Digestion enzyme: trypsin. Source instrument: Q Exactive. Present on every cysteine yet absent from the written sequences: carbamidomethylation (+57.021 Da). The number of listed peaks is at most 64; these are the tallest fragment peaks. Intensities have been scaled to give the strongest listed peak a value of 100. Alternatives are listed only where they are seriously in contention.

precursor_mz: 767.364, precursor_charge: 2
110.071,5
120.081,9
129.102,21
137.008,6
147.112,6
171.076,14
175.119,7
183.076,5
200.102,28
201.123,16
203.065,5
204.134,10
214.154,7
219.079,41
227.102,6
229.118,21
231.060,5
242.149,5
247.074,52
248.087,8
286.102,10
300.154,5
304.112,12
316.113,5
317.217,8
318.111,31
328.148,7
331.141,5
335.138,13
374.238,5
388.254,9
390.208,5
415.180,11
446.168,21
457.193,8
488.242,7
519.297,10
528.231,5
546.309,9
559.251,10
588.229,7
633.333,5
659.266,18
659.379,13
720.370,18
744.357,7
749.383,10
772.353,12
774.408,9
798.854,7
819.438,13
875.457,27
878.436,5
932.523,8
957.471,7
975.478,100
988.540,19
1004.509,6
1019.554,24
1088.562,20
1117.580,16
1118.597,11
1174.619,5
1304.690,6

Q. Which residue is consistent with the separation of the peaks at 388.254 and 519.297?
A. The interval measures 131.043 and matches methionine (M), residue mass 131.040.

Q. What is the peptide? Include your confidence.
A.
  DMAQLPETEMALGK - 0.99

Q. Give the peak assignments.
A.
  975.478 y9
  247.074 b2
  219.079 a2
  318.111 b3
  200.102 internal-AQ
  129.102 y1-H2O
  446.168 b4
  1088.562 y10
  659.266 internal-PETEMA
  519.297 y5
  204.134 y2
  559.251 b5
  749.383 y7
  388.254 y4
  457.193 internal-PETE
  317.217 y3
  328.148 internal-PET
  488.242 y9^2
  214.154 internal-QL-CO
  588.229 internal-PETEM
  957.471 y9-H2O
  147.112 y1
  227.102 internal-PE
  331.141 internal-MAQ
  242.149 internal-QL
Apparently also in the isolation window: VEADVSLVSMQGGLK [z=2] - b2 229.118, b3 300.154, y4 374.238, b4 415.180, y6 633.333, y7 720.370, y8 819.438, y9 932.523, y10 1019.554, y13 1304.690